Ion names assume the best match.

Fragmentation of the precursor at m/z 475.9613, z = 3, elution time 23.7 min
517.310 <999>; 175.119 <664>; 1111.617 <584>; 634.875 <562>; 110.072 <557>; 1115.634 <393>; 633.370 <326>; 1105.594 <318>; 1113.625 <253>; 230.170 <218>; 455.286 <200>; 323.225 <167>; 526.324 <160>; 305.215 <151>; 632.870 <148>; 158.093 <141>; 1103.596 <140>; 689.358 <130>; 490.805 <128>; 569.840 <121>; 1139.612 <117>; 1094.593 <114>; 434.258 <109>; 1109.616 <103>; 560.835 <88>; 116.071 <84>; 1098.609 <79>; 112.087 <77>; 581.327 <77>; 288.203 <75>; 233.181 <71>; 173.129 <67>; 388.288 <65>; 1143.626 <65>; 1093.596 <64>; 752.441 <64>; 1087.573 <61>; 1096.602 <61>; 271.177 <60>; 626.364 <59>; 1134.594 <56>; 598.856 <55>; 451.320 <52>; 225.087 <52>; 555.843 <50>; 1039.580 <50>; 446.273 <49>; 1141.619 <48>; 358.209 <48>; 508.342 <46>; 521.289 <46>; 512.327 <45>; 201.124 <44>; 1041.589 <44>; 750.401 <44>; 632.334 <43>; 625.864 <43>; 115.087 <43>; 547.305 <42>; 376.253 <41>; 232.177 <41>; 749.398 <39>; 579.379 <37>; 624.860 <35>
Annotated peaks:
112.087: imm(R-NH3)
158.093: y1-NH3+
175.119: y1+
271.177: y2-NH3+
288.203: y2+
305.215: tag ion
358.209: y3-NH3+
446.273: y4+
455.286: b3++
490.805: b4++
517.310: y5+
526.324: b5++
560.835: b6-H2O++
569.840: b6++
632.334: y6+
689.358: y7+
Top candidate: [+304.2071]-K[+304.2071]GDAASLR (99%)
Formula: C49[13C]14H110N14[15N]4O18; Calculated mass: 1424.8597 Da; Precursor mass error: +1.7 ppm; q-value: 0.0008; From protein: Gem-associated protein 5 (GEMIN5, Q8TEQ6); Organism: Homo sapiens; Neutral mass: 1424.862 Da

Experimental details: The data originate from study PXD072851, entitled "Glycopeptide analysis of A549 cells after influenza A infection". Protease for the digest: trypsin. The fragmentation method was HCD.